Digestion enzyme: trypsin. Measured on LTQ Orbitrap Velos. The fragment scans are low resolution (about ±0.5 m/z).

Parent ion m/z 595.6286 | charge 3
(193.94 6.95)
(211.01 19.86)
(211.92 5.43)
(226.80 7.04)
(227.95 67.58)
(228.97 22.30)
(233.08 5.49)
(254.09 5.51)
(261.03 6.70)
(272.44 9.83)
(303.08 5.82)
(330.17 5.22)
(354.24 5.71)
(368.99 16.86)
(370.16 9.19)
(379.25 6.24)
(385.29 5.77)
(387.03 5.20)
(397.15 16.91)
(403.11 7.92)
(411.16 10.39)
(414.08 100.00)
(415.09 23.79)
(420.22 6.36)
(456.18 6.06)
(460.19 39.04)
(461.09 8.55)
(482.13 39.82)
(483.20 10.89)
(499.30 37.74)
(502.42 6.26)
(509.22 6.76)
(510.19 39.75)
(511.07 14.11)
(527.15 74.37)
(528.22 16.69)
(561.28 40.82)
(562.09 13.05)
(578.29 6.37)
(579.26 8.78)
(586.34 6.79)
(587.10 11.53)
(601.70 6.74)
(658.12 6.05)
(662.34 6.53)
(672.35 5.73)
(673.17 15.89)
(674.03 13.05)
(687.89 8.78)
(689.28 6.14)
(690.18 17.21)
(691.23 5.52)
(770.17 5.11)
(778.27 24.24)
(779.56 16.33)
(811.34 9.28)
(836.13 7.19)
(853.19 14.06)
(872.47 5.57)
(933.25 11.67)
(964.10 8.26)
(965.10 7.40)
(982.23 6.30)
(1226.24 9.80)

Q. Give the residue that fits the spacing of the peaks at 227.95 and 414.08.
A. Gap of 186.13 observed, consistent with residue mass 186.08 for tryptophan (W).

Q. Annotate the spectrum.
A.
| m/z | ion |
|---|---|
| 403.11 | y3 |
| 460.19 | y4 |
| 561.28 | y5 |
| 689.28 | y6 |
| 420.22 | y10+++ |
| 779.56 | y12++ |
| 227.95 | b2 |
| 414.08 | b3 |
| 527.15 | b4 |
| 690.18 | b5 |
| 853.19 | b6 |
| 211.01 | b2-NH3 |
| 397.15 | b3-NH3 |
| 509.22 | b4-H2O |
| 510.19 | b4-NH3 |
| 673.17 | b5-NH3 |
| 482.13 | b7-H2O++ |
| 415.09 | b3 iso1 |
| 461.09 | y4 iso1 |
| 511.07 | b4-NH3 iso1 |
| 528.22 | b4 iso1 |
| 562.09 | y5 iso1 |
| 691.23 | b5 iso1 |

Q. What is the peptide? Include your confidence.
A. LNWIYYKDQTGNNR (very strong, 99%)

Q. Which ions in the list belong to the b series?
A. b2, b3, b4, b5 and b6.

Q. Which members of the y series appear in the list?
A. y3, y4, y5, y6, y10 and y12.

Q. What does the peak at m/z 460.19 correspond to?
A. At m/z 460.19: y4, corresponding to the last 4 residues (GNNR), charge 1+.

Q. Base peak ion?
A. mz=414.08; ion=b3; description=the first 3 residues (LNW), charge 1+